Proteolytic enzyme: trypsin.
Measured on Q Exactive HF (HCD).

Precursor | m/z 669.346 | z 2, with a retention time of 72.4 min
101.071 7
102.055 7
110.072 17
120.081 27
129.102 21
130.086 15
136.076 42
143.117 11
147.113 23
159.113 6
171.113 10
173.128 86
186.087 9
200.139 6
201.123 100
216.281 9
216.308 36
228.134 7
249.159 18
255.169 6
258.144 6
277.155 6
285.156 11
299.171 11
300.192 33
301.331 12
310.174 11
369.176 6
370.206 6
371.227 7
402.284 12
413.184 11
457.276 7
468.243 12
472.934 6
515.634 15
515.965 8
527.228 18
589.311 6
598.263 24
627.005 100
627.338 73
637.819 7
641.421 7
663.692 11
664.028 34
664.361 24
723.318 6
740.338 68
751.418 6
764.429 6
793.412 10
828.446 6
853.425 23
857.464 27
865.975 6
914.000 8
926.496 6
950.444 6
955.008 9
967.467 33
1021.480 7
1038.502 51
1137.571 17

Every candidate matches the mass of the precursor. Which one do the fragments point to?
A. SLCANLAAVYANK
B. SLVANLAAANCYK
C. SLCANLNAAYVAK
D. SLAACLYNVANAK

SLVANLAAANCYK, candidate B.

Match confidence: very strong
Fragment assignments: 147.113 is y1 | 310.174 is y2 | 413.184 is y3 | 527.228 is y4 | 598.263 is y5 | 740.338 is y7 | 853.425 is y8 | 967.467 is y9 | 1038.502 is y10 | 1137.571 is y11 | 201.123 is b2 | 300.192 is b3 | 371.227 is b4 | 129.102 is y1-H2O | 130.086 is y1-NH3 | 723.318 is y7-NH3 | 950.444 is y9-NH3 | 1021.480 is y10-NH3 | 468.243 is b5-NH3 | 173.128 is a2 | 143.117 is VA-CO internal | 171.113 is VA internal | 186.087 is AN internal | 200.139 is NL-CO internal | 228.134 is NL internal | 285.156 is VAN internal | 299.171 is ANL internal | 370.206 is ANLA internal | 136.076 is imm Y